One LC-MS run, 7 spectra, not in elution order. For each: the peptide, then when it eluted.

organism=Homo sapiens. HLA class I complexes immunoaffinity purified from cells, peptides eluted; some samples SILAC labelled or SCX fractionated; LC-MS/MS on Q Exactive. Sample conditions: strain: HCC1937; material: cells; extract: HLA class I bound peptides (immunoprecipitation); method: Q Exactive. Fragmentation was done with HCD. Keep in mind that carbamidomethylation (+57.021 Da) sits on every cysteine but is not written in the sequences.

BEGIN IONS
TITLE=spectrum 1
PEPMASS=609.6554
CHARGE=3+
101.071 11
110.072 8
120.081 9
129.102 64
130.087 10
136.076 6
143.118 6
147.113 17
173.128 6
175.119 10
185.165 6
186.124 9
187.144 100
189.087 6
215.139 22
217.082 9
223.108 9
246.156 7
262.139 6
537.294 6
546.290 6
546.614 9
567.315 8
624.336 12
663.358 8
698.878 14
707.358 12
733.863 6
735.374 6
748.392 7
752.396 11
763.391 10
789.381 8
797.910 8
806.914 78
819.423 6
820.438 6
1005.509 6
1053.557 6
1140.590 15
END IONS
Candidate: TLSEAGKSTSIQSFKDK, 0.99
Assigned peaks: [(101.071, "Imm-Q"), (120.081, "Imm-F"), (129.102, "y1-H2O"), (130.087, "y1-NH3"), (147.113, "y1"), (186.124, "internal GK"), (187.144, "a2"), (189.087, "internal ST"), (215.139, "b2"), (217.082, "internal SE"), (262.139, "y2"), (624.336, "y5"), (663.358, "y12²⁺"), (698.878, "y13²⁺"), (735.374, "y6-NH3"), (752.396, "y6"), (763.391, "y14²⁺"), (797.910, "y15-H2O²⁺"), (806.914, "y15²⁺"), (1053.557, "y9"), (1140.590, "y10")]
Recorded at 72.8 min

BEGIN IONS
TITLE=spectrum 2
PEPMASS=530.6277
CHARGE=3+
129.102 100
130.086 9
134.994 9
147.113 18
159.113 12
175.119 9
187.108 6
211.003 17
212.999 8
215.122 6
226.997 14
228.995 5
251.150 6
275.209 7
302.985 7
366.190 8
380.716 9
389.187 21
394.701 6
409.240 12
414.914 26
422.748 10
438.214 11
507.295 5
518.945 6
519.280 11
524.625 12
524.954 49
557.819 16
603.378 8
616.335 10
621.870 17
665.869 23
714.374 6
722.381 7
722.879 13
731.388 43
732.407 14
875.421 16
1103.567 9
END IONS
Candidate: KMVKDQQEAEKKK, 0.99
Assigned peaks: [(129.102, "y1-H2O"), (130.086, "y1-NH3"), (147.113, "y1"), (275.209, "y2"), (524.625, "precursor-H2O³⁺"), (524.954, "precursor-NH3³⁺"), (603.378, "y5"), (616.335, "y10²⁺"), (665.869, "y11²⁺"), (722.381, "b12²⁺"), (722.879, "y12-NH3²⁺"), (731.388, "y12²⁺"), (1103.567, "y9")]
Recorded at 19.1 min

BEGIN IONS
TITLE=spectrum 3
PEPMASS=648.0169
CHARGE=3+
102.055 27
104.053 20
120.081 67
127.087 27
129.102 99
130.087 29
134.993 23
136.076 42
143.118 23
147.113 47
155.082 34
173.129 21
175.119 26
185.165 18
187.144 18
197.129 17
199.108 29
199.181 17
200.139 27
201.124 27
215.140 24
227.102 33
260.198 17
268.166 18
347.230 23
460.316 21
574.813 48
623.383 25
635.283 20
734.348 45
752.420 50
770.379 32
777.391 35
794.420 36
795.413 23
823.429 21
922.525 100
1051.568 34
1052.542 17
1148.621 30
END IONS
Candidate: GPLANLNNPEGLEYLSIK, 0.99
Assigned peaks: [(102.055, "Imm-E"), (127.087, "a2"), (129.102, "y1-H2O"), (130.087, "y1-NH3"), (136.076, "Imm-Y"), (147.113, "y1"), (155.082, "b2"), (173.129, "internal LS-CO"), (199.108, "internal PE-CO"), (201.124, "internal LS"), (227.102, "internal PE"), (260.198, "y2"), (268.166, "b3"), (347.230, "y3"), (460.316, "y4"), (574.813, "y10²⁺"), (623.383, "y5"), (752.420, "y6"), (777.391, "b8-NH3"), (794.420, "b8"), (922.525, "y8"), (1051.568, "y9"), (1148.621, "y10")]
Recorded at 217.3 min

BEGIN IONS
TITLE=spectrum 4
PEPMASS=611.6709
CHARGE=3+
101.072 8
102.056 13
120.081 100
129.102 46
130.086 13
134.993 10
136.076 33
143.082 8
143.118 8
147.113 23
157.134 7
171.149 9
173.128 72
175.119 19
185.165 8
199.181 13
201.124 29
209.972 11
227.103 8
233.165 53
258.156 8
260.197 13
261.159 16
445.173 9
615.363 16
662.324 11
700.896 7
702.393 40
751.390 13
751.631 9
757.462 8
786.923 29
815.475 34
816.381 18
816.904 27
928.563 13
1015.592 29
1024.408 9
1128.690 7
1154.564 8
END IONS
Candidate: FLGDSANLSILSGGTPKR, 0.99
Assigned peaks: [(120.081, "Imm-F"), (173.128, "internal LS-CO"), (175.119, "y1"), (201.124, "internal LS"), (233.165, "a2"), (261.159, "b2"), (615.363, "y6"), (700.896, "y14²⁺"), (702.393, "y7"), (786.923, "y16²⁺"), (815.475, "y8"), (928.563, "y9"), (1015.592, "y10"), (1128.690, "y11")]
Recorded at 172.1 min

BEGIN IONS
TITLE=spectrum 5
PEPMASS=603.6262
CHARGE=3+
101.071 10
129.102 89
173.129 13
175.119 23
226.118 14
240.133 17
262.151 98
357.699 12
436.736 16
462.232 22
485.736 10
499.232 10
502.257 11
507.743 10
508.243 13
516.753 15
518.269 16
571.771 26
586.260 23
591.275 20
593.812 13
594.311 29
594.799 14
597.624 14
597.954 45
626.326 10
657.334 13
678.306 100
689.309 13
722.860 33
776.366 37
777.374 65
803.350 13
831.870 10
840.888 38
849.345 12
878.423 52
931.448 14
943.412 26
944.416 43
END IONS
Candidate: KESSQENKTVSEAESR, 0.99
Assigned peaks: [(101.071, "Imm-Q"), (175.119, "y1"), (240.133, "b2-H2O"), (262.151, "y2"), (462.232, "y4"), (507.743, "b9-H2O²⁺"), (508.243, "b9-NH3²⁺"), (516.753, "b9²⁺"), (591.275, "y5"), (597.624, "precursor-H2O³⁺"), (597.954, "precursor-NH3³⁺"), (678.306, "y6"), (689.309, "b6"), (776.366, "y14²⁺"), (777.374, "y7"), (803.350, "b7"), (840.888, "y15²⁺"), (878.423, "y8"), (931.448, "b8")]
Recorded at 28.4 min

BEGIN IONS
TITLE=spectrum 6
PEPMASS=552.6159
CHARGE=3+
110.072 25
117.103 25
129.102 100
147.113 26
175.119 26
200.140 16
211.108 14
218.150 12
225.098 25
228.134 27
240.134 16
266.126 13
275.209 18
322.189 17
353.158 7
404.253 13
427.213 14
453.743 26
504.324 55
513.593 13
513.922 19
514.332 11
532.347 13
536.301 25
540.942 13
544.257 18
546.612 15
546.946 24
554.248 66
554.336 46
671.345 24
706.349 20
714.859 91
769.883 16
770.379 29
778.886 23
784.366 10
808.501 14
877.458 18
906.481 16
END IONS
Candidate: VQSHQQASEEKKEK, 0.99
Assigned peaks: [(110.072, "Imm-H"), (129.102, "y1-H2O"), (147.113, "y1"), (200.140, "a2"), (211.108, "b2-NH3"), (225.098, "internal SH"), (228.134, "b2"), (266.126, "internal HQ"), (322.189, "y5-H2O²⁺"), (353.158, "internal QSH"), (404.253, "y3"), (514.332, "y4-H2O"), (532.347, "y4"), (546.612, "precursor-H2O³⁺"), (546.946, "precursor-NH3³⁺"), (554.248, "b10-NH3²⁺"), (671.345, "y11²⁺"), (706.349, "y12-NH3²⁺"), (714.859, "y12²⁺"), (769.883, "y13-H2O²⁺"), (770.379, "y13-NH3²⁺"), (778.886, "y13²⁺"), (877.458, "y7")]
Recorded at 16.4 min

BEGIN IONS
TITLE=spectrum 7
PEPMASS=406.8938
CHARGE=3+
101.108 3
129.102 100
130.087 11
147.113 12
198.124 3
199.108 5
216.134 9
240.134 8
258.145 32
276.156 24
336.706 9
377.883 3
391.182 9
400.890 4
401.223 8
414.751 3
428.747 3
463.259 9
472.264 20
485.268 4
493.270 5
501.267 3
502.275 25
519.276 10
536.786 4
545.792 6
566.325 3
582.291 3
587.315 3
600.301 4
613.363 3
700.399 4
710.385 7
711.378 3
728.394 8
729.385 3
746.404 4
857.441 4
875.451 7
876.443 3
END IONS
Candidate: SKKENIKDEK, 0.99
Assigned peaks: [(101.108, "Imm-K"), (129.102, "y1-H2O"), (130.087, "y1-NH3"), (147.113, "y1"), (198.124, "b2-H2O"), (199.108, "b2-NH3"), (216.134, "b2"), (258.145, "y2-H2O"), (276.156, "y2"), (377.883, "y9³⁺"), (391.182, "y3"), (400.890, "precursor-H2O³⁺"), (401.223, "precursor-NH3³⁺"), (414.751, "b7²⁺"), (463.259, "b8-H2O²⁺"), (472.264, "b8²⁺"), (485.268, "internal KENI"), (493.270, "y8-H2O²⁺"), (501.267, "y4-H2O"), (502.275, "y8²⁺"), (519.276, "y4"), (536.786, "b9²⁺"), (566.325, "y9²⁺"), (587.315, "b5"), (700.399, "b6"), (728.394, "y6-H2O"), (729.385, "y6-NH3"), (746.404, "y6"), (857.441, "y7-H2O"), (875.451, "y7")]
Recorded at 16.4 min